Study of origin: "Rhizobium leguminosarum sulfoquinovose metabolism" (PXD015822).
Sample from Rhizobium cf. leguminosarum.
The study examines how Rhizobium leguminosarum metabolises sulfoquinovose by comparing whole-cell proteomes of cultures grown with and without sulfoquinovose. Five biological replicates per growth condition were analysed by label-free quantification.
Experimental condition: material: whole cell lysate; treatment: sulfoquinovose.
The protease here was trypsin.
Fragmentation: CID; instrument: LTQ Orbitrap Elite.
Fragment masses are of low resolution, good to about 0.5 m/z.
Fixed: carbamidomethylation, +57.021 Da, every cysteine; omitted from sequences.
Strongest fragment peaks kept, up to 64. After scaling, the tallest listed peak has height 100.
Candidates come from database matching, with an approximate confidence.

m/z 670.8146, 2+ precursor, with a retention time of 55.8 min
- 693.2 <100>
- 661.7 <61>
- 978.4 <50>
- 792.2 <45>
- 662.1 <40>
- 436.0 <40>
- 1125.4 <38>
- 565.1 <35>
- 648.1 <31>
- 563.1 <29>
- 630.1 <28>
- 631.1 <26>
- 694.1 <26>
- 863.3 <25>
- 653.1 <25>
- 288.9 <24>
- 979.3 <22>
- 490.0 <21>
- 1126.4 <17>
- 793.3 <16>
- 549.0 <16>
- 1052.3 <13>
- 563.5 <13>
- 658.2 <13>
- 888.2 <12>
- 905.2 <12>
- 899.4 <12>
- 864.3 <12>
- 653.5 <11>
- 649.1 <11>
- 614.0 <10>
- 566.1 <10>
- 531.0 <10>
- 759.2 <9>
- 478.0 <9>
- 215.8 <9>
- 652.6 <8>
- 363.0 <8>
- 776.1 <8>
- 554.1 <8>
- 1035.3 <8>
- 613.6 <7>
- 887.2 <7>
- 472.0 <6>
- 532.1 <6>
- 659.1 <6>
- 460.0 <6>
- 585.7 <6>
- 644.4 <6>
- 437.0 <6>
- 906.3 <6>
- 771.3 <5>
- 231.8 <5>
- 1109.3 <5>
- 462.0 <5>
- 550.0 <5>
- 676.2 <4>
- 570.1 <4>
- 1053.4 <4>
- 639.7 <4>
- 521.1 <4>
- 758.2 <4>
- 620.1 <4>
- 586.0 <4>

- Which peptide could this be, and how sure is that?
  NTFDAVQEFGGR
Estimated confidence: 0.99
Competing matches: none

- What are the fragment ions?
  - b2+, 215.8
- y3+, 288.9
- b3+, 363.0
- y4+, 436.0
- y4+ isotope, 437.0
- b4-H2O+, 460.0
- b4+, 478.0
- a5+, 521.1
- b5-H2O+, 531.0
- b5+, 549.0
- b5+ isotope, 550.0
- y10-H2O++, 554.1
- y10++, 563.1
- y5+, 565.1
- y5+ isotope, 566.1
- y11++, 613.6
- a6+, 620.1
- b6-H2O+, 630.1
- b6+, 648.1
- b6+ isotope, 649.1
- precursor-H2O++, 661.7
- y6-NH3+, 676.2
- y6+, 693.2
- y6+ isotope, 694.1
- b7-H2O+, 758.2
- b7-NH3+, 759.2
- b7+, 776.1
- y7+, 792.2
- y7+ isotope, 793.3
- y8+, 863.3
- y8+ isotope, 864.3
- b8-H2O+, 887.2
- b8-NH3+, 888.2
- b8+, 905.2
- b8+ isotope, 906.3
- y9+, 978.4
- y9+ isotope, 979.3
- b9-NH3+, 1035.3
- b9+, 1052.3
- b9+ isotope, 1053.4
- b10+, 1109.3
- y10+, 1125.4
- y10+ isotope, 1126.4

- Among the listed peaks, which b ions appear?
  b2, b3, b4, b5, b6, b7, b8, b9 and b10.

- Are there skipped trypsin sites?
  It has none.

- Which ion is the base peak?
  m/z: 693.2 | Ion: y6+ | Description: the last 6 residues (QEFGGR), charge 1+

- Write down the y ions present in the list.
  y3, y4, y5, y6, y7, y8, y9, y10 and y11.